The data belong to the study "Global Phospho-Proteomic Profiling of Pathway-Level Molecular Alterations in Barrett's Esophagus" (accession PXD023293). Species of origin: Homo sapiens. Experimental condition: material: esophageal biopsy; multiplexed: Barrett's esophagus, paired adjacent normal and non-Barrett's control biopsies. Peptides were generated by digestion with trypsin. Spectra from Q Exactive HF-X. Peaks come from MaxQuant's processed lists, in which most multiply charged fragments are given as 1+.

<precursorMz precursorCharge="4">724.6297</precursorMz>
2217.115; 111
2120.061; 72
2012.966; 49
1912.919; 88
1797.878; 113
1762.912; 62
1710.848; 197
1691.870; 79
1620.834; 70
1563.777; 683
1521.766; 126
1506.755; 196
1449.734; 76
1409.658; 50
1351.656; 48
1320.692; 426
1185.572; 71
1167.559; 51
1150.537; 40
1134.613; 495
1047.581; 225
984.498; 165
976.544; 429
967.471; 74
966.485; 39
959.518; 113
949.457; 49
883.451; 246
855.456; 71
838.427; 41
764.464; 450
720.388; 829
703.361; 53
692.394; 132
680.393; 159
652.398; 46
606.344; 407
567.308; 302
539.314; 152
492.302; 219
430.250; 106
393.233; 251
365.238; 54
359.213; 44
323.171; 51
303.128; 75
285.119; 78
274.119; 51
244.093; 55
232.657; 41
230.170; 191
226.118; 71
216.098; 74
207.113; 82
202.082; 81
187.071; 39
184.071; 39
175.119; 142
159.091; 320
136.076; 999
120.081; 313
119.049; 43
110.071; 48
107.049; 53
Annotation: 175.119: y1 | 1351.656: y8 | 1521.766: y10 | 1620.834: y11 | 1691.870: y12 | 1762.912: y13 | 359.213: b1 | 430.250: b2 | 567.308: b3 | 680.393: b4 | 539.314: a3 | 652.398: a4 | 226.118: int(PGA) | 323.171: int(PPGA) | 110.071: immonium H | 159.091: immonium W | 230.170: cleaved tag
Peptide: (+229.16)-EAHLPPGAMAAVGLSWEEC(+57.02)K(+229.16)QR
Confidence: 0.90
Intensity explained: 19% | Bond coverage: 10 of 21 | Protein: Fatty acid synthase (FASN, P49327) | Species: Homo sapiens | Residues whose order the peaks leave open: P5-M9, G13-L14, S15-Q21